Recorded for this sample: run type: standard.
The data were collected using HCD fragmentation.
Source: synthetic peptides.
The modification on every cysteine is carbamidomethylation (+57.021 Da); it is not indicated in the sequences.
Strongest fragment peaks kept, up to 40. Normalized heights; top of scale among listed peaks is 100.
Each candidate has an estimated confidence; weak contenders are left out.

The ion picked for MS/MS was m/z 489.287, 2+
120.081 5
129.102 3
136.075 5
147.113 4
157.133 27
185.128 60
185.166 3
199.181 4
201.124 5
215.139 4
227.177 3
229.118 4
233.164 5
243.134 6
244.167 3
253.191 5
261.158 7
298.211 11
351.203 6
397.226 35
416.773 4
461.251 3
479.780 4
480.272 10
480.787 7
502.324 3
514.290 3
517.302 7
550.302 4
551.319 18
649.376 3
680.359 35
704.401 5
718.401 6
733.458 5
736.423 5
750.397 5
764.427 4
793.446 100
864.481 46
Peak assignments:
- 120.08: imm(F)
- 129.10: y(1)-H2O
- 147.11: y(1)
- 157.13: a(2)
- 185.13: b(2)
- 201.12: internal SL
- 215.14: internal IE-CO
- 243.13: internal IE
- 298.21: b(3)
- 351.20: y(3)
- 397.23: y(7)++
- 514.29: b(5)
- 551.32: y(5)
- 680.36: y(6)
- 793.45: y(7)
- 864.48: y(8)
Leading candidate: IAIESLGFK 99%
PTMs: none; Monoisotopic mass: 976.5593 Da; Neutral mass: 976.559 Da; Residues whose order the peaks leave open: G7-F8